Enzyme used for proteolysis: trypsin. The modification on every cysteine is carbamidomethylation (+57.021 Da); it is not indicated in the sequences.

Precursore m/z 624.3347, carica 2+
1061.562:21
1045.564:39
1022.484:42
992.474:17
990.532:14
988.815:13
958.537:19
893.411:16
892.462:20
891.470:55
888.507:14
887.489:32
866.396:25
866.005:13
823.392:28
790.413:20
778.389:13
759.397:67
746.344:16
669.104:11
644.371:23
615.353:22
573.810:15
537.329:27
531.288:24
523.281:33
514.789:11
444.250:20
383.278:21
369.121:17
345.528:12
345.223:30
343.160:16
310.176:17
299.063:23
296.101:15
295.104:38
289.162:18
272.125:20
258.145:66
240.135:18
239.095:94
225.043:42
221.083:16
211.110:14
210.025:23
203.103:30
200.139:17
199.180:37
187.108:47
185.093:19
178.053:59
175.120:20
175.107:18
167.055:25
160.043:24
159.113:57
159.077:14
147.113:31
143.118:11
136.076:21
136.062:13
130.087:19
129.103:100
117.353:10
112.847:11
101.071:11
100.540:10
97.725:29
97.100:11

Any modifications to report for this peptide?
No, none to report.

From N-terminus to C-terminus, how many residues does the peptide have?
12 residues in total.

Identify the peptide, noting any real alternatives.
TTSAKDIADAVR
How sure: confident, 99%

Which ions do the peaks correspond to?
175.107 a2, 175.120 y1, 185.093 b2-H2O, 203.103 b2, 272.125 b3-H2O, 343.160 b4-H2O, 345.223 y3, 444.250 y8++, 523.281 y10++, 531.288 y5, 573.810 y11++, 644.371 y6, 759.397 y7, 887.489 y8, 958.537 y9, 1045.564 y10
Probably co-isolated: ASVVFQEAENR, 2+, precursor 625.31. Ions: 159.077 b2, 258.145 b3, 289.162 y2, 746.344 y6, 893.411 y7, 992.474 y8